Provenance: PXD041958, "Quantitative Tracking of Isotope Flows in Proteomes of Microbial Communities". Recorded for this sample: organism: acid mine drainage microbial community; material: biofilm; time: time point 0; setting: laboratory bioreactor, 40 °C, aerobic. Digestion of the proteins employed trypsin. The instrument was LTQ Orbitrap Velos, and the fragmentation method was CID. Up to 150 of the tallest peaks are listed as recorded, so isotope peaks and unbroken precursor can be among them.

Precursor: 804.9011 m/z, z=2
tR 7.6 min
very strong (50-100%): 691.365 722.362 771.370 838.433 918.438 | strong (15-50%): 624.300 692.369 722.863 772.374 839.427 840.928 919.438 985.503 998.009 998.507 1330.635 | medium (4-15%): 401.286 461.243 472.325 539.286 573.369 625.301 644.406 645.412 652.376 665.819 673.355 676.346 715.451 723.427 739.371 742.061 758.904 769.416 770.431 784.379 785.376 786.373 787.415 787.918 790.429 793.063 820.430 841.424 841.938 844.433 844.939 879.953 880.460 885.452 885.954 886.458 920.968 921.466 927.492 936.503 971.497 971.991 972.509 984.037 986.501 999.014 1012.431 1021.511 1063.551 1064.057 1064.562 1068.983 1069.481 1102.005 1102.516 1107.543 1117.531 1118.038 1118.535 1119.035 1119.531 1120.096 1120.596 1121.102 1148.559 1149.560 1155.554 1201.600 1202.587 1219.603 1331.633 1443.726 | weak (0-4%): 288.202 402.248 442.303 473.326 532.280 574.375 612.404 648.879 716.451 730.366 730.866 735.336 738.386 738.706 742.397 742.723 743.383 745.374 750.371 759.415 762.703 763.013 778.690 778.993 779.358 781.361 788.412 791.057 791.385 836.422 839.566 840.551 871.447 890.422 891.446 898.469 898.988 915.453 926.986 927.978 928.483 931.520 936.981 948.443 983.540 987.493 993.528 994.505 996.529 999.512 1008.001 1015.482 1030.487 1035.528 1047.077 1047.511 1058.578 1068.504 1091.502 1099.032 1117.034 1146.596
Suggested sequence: FEIAYFFPSVEIF - almost certain
PTMs: none
Monoisotopic mass: 1607.7912 Da
Precursor mass error: -2.2 ppm
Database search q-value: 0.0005
Measured neutral mass: 1607.788 Da
Peaks accounted for: 461.243: b4, 624.300: b5, 625.301: b5 13C, 673.355: y6-H2O, 691.365: y6, 692.369: y6 13C, 771.370: b6, 772.374: b6 13C, 820.430: y7-H2O, 838.433: y7, 918.438: b7, 919.438: b7 13C, 985.503: y8, 986.501: y8 13C, 987.493: a8, 1015.482: b8, 1148.559: y9, 1149.560: y9 13C, 1201.600: b10, 1219.603: y10, 1330.635: b11, 1331.633: b11 13C, 1443.726: b12